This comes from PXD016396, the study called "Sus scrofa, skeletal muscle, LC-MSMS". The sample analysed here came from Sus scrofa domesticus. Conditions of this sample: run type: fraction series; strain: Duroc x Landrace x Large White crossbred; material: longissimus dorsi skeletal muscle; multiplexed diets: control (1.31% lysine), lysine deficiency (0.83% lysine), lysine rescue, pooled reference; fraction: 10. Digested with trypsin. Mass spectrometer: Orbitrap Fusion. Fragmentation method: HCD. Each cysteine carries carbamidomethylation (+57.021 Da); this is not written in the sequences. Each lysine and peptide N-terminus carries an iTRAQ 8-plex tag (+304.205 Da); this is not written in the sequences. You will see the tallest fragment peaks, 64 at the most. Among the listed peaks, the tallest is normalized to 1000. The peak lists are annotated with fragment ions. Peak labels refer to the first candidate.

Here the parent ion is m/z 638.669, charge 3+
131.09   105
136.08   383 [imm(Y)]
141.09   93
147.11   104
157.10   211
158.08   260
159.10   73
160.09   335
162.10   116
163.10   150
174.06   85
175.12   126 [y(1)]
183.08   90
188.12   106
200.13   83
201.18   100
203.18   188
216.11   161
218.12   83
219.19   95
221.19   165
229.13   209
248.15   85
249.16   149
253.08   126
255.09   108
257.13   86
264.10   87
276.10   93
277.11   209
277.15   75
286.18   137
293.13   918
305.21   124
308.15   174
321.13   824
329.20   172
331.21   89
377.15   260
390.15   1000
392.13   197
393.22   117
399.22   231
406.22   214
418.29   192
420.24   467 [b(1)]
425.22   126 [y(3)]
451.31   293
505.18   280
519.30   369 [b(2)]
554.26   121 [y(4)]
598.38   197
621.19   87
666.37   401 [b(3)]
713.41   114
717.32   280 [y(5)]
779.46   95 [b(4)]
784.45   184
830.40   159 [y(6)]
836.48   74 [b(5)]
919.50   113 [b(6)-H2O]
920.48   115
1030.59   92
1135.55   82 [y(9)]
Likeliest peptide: DVFLGTFLYEYSR (confident, 99%)
Modified residues: only the fixed ones
Theoretical neutral mass: 1912.9878 Da
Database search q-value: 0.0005
Source protein: Albumin (A2THZ2)
Taxon: Sus scrofa
Precursor neutral mass: 1912.985 Da
Residues whose order the peaks leave open: T6-F7, Y11-S12